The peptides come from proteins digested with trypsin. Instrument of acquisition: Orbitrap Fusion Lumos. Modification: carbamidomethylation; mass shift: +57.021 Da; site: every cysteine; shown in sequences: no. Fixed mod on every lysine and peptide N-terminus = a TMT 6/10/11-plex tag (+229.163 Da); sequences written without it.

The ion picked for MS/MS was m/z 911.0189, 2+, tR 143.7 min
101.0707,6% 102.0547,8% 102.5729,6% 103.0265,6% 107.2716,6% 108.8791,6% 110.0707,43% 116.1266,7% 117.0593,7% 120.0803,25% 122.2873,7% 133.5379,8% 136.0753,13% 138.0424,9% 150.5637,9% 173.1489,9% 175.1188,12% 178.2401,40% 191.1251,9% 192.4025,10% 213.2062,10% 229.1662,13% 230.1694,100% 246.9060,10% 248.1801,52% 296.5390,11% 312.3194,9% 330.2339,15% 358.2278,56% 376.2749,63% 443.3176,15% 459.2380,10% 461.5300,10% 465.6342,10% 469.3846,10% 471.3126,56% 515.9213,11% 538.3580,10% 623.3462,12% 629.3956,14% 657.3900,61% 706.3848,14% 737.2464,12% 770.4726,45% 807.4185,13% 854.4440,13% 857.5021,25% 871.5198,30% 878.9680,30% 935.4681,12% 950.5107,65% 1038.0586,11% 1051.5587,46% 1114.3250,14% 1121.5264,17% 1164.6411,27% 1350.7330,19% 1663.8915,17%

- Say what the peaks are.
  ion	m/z
y1 +K	376.27
y5	706.38
y7 +PF	950.51
y8 +T	1051.56
y9 +I	1164.64
y10 +W	1350.73
b1 +Q	358.23
b2 +L	471.31
b3 +W	657.39
b4 +I	770.47
b5 +T	871.52
a1	330.23
a2	443.32
a3	629.40
Imm-Q	101.07
Imm-F	120.08
intact tag	230.17

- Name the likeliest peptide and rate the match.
  QLWITPFTGGDK
How sure: 0.99
Competing matches: none found

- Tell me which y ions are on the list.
  y1, y5, y7, y8, y9 and y10.